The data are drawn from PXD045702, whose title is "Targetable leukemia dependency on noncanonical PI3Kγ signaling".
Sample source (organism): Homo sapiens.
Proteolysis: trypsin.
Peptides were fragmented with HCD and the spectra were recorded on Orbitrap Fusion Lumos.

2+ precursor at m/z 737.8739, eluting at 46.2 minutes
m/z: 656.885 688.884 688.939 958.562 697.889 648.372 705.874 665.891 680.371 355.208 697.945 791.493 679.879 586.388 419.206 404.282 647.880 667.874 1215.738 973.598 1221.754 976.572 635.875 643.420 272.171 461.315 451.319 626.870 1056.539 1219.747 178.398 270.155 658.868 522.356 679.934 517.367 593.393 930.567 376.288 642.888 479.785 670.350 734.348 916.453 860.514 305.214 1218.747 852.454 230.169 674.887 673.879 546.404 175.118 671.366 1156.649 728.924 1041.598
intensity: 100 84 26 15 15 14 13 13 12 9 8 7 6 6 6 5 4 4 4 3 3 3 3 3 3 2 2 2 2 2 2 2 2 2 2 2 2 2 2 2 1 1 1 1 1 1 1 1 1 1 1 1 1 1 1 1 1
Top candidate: [TMTpro]-RIS[Phospho]LSDM[Oxidation]PR, fairly confident, 95% or [TMTpro]-RISLS[Phospho]DM[Oxidation]PR, doubtful, 5%
These differ only in where the modification sits.
Modified residues: a TMTpro tag on the N-terminus, phosphorylation on S3 and oxidation on M7; Formula: C52[13C]7H105N16[15N]2O21PS; Calculated mass: 1473.7336 Da; Mass error: -0.2 ppm; Explained intensity: 35%; Protein: MYND-type zinc finger-containing chromatin reader ZMYND8 (ZMYND8, Q9ULU4); Neutral mass: 1473.733 Da; Order taken from the database: I2-S3, L4-D6
Peak assignments, taking the likeliest candidate: 175.118 [y1] | 272.171 [y2] | 419.206 [y3] | 734.348 [y6] | 461.315 [b1] | 1056.539 [b6] | 355.208 [y3-CH4SO] | 670.350 [y6-CH4SO] | 916.453 [y8-H3PO4] | 643.420 [b3-H3PO4] | 958.562 [b6-H3PO4] | 479.785 [b6-H3PO4 2+] | 546.404 [a2] | 688.884 [precursor-H3PO4 2+] | 705.874 [precursor-CH4SO 2+] | 305.214 [tag ion]